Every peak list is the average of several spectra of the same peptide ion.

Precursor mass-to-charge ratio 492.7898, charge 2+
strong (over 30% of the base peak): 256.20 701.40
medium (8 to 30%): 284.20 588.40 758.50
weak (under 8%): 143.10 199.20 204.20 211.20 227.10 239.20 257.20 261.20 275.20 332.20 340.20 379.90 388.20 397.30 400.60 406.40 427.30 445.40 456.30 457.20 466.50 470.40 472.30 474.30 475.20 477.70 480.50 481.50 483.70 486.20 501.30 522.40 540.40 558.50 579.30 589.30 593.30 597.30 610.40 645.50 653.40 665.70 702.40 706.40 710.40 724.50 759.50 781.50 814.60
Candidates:
1. Q(pyro)DGISLKIK [fairly confident, 95%]
PTMs: cyclisation to pyroglutamate on Q1
Chemical formula: C44H77N11O14
Calculated mass: 983.5651 Da
Bonds covered: 5 of 8
Order not shown by the fragments: Q1-D2, K7-K9
Peaks accounted for:
mz,ion
388.20,y3
501.30,y4
588.40,y5
701.40,y6
758.50,y7
227.10,b2
284.20,b3
397.30,b4
579.30,b6-H2O
199.20,a2
256.20,a3
589.30,y5 13C
702.40,y6 13C
759.50,y7 13C

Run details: The sample was taken from Schizosaccharomyces pombe. For these spectra the fragmentation method was CID. Fragments were measured at unit resolution, so match them within 0.5 m/z.